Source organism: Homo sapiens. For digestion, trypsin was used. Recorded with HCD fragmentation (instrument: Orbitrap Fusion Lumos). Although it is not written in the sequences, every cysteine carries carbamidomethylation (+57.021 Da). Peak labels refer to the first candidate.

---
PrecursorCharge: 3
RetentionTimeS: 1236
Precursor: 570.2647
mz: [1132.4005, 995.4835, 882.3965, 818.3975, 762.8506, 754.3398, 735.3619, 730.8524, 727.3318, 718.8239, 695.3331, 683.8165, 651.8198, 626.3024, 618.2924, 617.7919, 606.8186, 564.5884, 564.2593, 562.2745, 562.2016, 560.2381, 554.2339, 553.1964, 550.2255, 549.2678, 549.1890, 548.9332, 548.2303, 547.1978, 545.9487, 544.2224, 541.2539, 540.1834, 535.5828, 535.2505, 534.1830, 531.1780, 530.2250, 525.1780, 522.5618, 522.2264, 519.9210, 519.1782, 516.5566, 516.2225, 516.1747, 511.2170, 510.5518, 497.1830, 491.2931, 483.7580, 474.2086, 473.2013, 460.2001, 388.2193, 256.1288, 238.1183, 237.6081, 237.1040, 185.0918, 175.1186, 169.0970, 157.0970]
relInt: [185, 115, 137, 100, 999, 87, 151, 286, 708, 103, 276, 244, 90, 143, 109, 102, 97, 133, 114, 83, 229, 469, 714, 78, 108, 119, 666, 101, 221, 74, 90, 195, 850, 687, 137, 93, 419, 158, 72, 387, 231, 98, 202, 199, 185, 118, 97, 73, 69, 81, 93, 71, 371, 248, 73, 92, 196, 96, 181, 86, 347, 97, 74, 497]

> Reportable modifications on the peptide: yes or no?
Yes, modified as follows: oxidation on M9.

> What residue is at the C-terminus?
Arginine, written R.

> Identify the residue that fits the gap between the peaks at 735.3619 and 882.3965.
The step is 147.0346; methionine (M) with oxidation has residue mass 147.0354 and matches it.

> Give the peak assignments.
175.1186 y1 +R
491.2931 y4 +KTS
735.3619 y6 +ED
882.3965 y7 +M[+15.9949]
995.4835 y8 +L
562.2745 y9++ +Q
626.3024 y10++ +Q
683.8165 y11++ +D
727.3318 y12++ +S
762.8506 y13++ +A
541.2539 y14+++ +P
185.0918 b2 +SP
256.1288 b3 +A
818.3975 y7-CH4SO
617.7919 y10-NH3++
651.8198 y11-CH4SO++
695.3331 y12-CH4SO++
718.8239 y12-NH3++
730.8524 y13-CH4SO++
754.3398 y13-NH3++
238.1183 b3-H2O
157.0970 a2
548.9332 precursor-CH4SO+++
564.2593 precursor-H2O+++
564.5884 precursor-NH3+++
549.2678 precursor-CH4SO+++ isotope
618.2924 y10-NH3++ isotope

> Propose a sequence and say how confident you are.
SPASDQQLM[+15.9949]EDKTSR
ID confidence: secure